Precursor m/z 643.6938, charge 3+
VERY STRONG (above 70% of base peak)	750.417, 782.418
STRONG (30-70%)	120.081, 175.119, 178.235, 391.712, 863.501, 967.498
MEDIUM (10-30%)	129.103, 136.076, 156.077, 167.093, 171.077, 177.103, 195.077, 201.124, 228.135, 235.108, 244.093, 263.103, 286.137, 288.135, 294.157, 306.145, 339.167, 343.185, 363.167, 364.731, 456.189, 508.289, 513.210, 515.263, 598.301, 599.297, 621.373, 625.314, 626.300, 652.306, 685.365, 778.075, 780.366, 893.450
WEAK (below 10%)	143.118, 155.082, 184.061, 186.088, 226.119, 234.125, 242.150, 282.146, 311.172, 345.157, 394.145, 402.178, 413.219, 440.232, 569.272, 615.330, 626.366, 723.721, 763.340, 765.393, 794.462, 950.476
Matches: {"H[+57.0215]VTIIELVGQPPQEVGR": "tentative, 40%", "[+57.0215]-HVTIIELVGQPPQEVGR": "speculative, 30%"}
The doubt is over which residue is modified.
Matched peaks (best match):
167.093: a1+
175.119: y1+
186.088: internal GQ
201.124: internal VT
226.119: internal QP
294.157: b2+
343.185: y6++
391.712: y7++
508.289: b4+
621.373: b5+
685.365: y6+
750.417: b6+
765.393: y7-NH3+
782.418: y7+
863.501: b7+
893.450: y8-NH3+
950.476: y9-NH3+
967.498: y9+

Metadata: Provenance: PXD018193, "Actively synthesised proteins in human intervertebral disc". This one is from Homo sapiens. Recorded for this sample: material: annulus fibrosus; clinical group: adolescent idiopathic scoliosis (young, non-degenerated); treatment: ex vivo explant culture with heavy arginine and lysine in hypoxia (1% oxygen); time: 7 days; medium: arginine- and lysine-free alpha-MEM with 10% dialysed FBS, Arg6 and Lys4. The peptides come from proteins digested with trypsin. The spectra come from Orbitrap Fusion Lumos, and fragmentation was by HCD.